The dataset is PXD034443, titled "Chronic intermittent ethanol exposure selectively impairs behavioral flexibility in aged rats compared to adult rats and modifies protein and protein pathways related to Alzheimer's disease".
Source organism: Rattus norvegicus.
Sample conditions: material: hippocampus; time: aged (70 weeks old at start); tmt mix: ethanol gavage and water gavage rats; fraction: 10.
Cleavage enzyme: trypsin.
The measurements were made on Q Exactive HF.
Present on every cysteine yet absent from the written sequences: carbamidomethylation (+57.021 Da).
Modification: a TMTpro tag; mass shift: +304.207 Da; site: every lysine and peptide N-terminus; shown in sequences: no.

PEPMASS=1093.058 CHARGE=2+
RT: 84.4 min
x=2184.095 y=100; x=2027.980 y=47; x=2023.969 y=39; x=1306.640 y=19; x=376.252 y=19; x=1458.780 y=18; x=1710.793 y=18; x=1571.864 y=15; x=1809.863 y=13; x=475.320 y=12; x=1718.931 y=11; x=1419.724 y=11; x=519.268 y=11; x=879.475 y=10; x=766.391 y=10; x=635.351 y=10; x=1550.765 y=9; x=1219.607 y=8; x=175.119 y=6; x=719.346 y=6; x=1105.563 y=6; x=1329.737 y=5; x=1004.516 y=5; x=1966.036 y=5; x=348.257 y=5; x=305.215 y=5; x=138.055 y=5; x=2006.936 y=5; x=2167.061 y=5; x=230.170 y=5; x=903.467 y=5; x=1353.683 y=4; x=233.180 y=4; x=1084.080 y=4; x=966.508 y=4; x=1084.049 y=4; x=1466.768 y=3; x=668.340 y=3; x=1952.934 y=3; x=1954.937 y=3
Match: AVCMLSNTTAIAEAW(ox)AR [more likely than not, 70%]
Peak assignments: y1 at 175.119 | y4 at 519.268 | y6 at 719.346 | y8 at 903.467 | y9 at 1004.516 | y10 at 1105.563 | y11 at 1219.607 | y12 at 1306.640 | y13 at 1419.724 | y14 at 1550.765 | y15 at 1710.793 | y16 at 1809.863 | b1 at 376.252 | b2 at 475.320 | b3 at 635.351 | b4 at 766.391 | b5 at 879.475 | b6 at 966.508 | b10 at 1353.683 | b11 at 1466.768 | a1 at 348.257 | precursor-H2O 2+ at 1084.049 | whole tag at 305.215